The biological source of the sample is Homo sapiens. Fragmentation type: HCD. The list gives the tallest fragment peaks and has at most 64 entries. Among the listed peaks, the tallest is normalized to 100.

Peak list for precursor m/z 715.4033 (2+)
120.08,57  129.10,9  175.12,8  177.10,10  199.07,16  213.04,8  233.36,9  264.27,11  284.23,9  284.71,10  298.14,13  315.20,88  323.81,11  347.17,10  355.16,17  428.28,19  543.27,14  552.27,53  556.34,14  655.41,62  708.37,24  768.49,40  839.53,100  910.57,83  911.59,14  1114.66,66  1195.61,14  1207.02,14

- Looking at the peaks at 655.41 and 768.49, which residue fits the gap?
  gap=113.08; residue=leucine or isoleucine (L/I); residue mass=113.08

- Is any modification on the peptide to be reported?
  The answer is no.

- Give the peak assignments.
  315.20 y(3) +PAK | 428.28 y(4) +L | 556.34 y(5) +Q | 655.41 y(6) +V | 768.49 y(7) +L | 839.53 y(8) +A | 910.57 y(9) +A | 1114.66 y(11) +GF | 129.10 y(1)-H2O | 199.07 b(2)-H2O | 298.14 b(3)-H2O | 355.16 b(4)-H2O | 347.17 int GFAA | 120.08 immonium F

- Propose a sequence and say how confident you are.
  ESVGFAALVQLPAK
Conf.: 99%

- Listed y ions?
  y3, y4, y5, y6, y7, y8, y9 and y11.

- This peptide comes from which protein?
  Phospholipase A and acyltransferase 5 (PLAAT5, Q96KN8), residues 61 to 74.

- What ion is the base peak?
  The peak at m/z 839.53 is y(8): the last 8 residues (ALVQLPAK), charge 1+.

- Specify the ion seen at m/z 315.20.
  Peak at m/z 315.20, assigned y(3): the last 3 residues (PAK), charge 1+.